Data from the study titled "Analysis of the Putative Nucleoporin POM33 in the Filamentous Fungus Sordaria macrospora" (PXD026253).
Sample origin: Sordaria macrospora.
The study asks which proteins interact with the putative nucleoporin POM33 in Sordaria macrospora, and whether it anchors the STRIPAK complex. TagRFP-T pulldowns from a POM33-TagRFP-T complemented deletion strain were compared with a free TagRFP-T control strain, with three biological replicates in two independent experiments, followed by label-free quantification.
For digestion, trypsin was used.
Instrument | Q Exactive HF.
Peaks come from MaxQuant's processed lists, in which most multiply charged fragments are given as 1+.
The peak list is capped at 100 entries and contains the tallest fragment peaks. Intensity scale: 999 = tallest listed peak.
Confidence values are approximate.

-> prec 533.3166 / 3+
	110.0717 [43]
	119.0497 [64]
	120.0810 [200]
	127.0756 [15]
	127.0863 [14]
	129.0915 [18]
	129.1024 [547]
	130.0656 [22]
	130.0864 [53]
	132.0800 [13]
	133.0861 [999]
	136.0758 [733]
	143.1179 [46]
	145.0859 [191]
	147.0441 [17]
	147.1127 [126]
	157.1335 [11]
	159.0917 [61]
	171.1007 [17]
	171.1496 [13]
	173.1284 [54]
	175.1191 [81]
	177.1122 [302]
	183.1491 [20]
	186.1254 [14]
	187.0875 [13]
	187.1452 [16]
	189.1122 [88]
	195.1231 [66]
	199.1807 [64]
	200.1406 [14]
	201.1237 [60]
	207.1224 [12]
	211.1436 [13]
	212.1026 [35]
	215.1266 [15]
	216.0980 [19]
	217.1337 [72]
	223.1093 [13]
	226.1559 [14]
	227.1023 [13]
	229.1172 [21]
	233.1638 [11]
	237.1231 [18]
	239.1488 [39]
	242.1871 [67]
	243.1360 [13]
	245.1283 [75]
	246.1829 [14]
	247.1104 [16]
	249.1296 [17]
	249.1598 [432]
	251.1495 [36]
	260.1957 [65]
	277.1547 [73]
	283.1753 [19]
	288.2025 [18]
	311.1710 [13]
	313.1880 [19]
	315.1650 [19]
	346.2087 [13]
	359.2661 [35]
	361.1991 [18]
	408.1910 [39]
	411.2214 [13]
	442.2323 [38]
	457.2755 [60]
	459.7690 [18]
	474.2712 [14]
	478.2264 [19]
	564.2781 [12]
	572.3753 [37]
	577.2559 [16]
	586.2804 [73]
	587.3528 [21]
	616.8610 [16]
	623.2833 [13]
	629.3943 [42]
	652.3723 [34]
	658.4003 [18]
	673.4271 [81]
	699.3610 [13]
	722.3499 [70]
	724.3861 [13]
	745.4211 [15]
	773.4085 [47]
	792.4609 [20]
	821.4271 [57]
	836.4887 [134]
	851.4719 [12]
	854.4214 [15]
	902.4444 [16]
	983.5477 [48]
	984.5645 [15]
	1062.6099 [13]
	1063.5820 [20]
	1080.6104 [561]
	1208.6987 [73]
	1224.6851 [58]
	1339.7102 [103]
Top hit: YILKPFYTNVVIK
Estimated confidence: very high, 99%
Modified residues: none
Elemental formula: C80H124N16O18
Precursor mass error: +0.0 ppm
Intensity explained: 49%
Bonds covered: 10 of 12
Protein match: diacylglycerol cholinephosphotransferase (SMACR_05436, A0A8S8ZI41)
Position in protein: 28-40
Organism: Sordaria macrospora
Stretches of unproven order: Y1-I2, N9-V10
Peak labels: immonium F 120.0810, y1-H2O 129.1024, y1-NH3 130.0864, immonium Y 136.0758, y1 147.1127, y2-H2O 242.1871, a2 249.1598, y2 260.1957, b2 277.1547, NVV internal 313.1880, TNV internal 315.1650, y3 359.2661, PFY internal 408.1910, YTNV internal 478.2264, y5 572.3753, PFYTN internal 623.2833, y6 673.4271, PFYTNV internal 722.3499, b6-NH3 745.4211, y7 836.4887, y8 983.5477, y9-H2O 1062.6099, y9-NH3 1063.5820, y9 1080.6104, y10 1208.6987